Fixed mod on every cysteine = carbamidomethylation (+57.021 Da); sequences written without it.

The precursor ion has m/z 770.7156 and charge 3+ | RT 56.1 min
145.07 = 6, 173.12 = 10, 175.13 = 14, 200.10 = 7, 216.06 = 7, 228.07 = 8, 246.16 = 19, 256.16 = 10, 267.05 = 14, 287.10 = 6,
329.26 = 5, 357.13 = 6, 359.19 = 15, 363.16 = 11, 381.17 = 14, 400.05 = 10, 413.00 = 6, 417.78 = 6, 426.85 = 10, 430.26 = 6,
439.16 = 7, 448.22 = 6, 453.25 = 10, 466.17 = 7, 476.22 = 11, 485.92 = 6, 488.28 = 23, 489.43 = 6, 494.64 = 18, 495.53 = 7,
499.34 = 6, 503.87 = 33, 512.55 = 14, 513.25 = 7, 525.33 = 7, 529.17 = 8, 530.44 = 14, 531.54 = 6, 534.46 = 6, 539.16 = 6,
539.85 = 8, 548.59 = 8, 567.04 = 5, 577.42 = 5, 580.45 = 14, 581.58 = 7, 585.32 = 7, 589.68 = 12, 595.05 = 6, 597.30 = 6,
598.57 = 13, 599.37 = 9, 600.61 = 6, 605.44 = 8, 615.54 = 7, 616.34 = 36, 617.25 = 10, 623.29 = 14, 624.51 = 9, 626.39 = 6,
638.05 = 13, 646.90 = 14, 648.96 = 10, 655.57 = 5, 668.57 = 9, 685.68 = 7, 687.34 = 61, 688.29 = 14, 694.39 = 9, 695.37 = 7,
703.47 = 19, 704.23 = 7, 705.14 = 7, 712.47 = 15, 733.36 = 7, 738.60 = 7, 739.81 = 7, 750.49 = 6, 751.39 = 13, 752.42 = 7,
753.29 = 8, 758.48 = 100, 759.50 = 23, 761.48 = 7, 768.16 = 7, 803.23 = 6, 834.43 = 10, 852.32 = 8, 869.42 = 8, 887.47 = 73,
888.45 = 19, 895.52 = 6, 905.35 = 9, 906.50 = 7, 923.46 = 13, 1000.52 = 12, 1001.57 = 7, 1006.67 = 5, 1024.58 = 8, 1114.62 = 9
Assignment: EHNIEQTATATNLEAAQEIAR [0.99]
Theoretical neutral mass: 2309.1248 Da
Cleavages seen: 16 of 20
Source protein: Ribonuclease E (rne, A0ABU5LQ99)
Location: 387-407
Neutral mass: 2309.125 Da
Order not fixed by the main ion series: E1-H2, I4-E5, T9-T11
Peak identities: 758.48 -> y7; 887.47 -> y8; 687.34 -> y6; 616.34 -> y5; 503.87 -> b9-H2O²⁺; 488.28 -> y4; 759.50 -> y7+i; 888.45 -> y8+i; 246.16 -> y2; 703.47 -> b13-H2O²⁺; 712.47 -> b13²⁺; 359.19 -> y3; 381.17 -> b3; 623.29 -> b5; 688.29 -> y6+i; 646.90 -> b12-H2O²⁺; 267.05 -> b2; 175.13 -> y1; 751.39 -> b6; 923.46 -> b8; 1000.52 -> y9; 363.16 -> b3-H2O; 476.22 -> b4-H2O; 426.85 -> b7²⁺; 617.25 -> y5+i; 834.43 -> b7-H2O; 694.39 -> y13²⁺; 1114.62 -> y10; 905.35 -> b8-H2O; 869.42 -> y8-H2O; 852.32 -> b7; 752.42 -> b6+i; 1001.57 -> y9+i; 733.36 -> b6-H2O; 489.43 -> y4+i

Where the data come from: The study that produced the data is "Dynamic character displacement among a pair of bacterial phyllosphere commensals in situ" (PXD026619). Species in the dataset: Rhizobium sp. Leaf68 and Sphingomonas sp. Leaf257. Proteins were digested with trypsin. Instrument: Orbitrap Fusion; fragmentation: HCD. Low-resolution MS/MS; allow 0.5 m/z on fragment masses.